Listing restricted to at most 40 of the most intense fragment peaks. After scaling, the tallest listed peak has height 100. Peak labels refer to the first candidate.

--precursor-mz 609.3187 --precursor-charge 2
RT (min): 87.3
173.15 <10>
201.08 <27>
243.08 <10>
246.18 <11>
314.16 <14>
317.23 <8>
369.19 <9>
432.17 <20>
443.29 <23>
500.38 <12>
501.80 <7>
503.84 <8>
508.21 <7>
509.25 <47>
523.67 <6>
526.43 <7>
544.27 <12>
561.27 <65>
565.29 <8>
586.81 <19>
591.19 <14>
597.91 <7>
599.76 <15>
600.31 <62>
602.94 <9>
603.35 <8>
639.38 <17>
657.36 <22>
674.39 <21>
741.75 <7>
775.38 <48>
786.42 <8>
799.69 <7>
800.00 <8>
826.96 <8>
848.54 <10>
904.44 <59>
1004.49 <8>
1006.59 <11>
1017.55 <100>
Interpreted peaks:
mz,ion
173.15,a2
201.08,b2
246.18,y2
314.16,b3
317.23,y3
432.17,y4
443.29,b4
500.38,y9-H2O++
509.25,y9++
526.43,b5-H2O
544.27,b5
561.27,y5
600.31,parent-H2O++
639.38,b6-H2O
657.36,b6
674.39,y6
775.38,y7
786.42,b7
904.44,y8
1017.55,y9
Sequences that fit:
* TVIETLEDAAR: confident
Modifications: none; Error: -5.8 ppm; Cleavages seen: 8 of 10; From protein: ABC transporter domain-containing protein (AB1Y20_022863, A0AB34JEY9); Protein's organism: Prymnesium parvum; Measured neutral mass: 1216.623 Da; Residues the ladder does not order: T1-V2, A10-R11

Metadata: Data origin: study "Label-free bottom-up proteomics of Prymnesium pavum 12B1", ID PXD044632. The sample was taken from Prymnesium parvum. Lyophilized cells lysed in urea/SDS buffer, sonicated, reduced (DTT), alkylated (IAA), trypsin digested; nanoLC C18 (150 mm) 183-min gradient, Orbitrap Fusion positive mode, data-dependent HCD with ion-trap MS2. Conditions of this sample: strain: 12B1; material: lyophilized cell pellet; extract: tryptic peptides (urea/SDS lysate). Proteins were digested with trypsin. For these measurements the instrument was Orbitrap Fusion and fragmentation was done by CID. The fragment scans are low resolution (about ±0.5 m/z).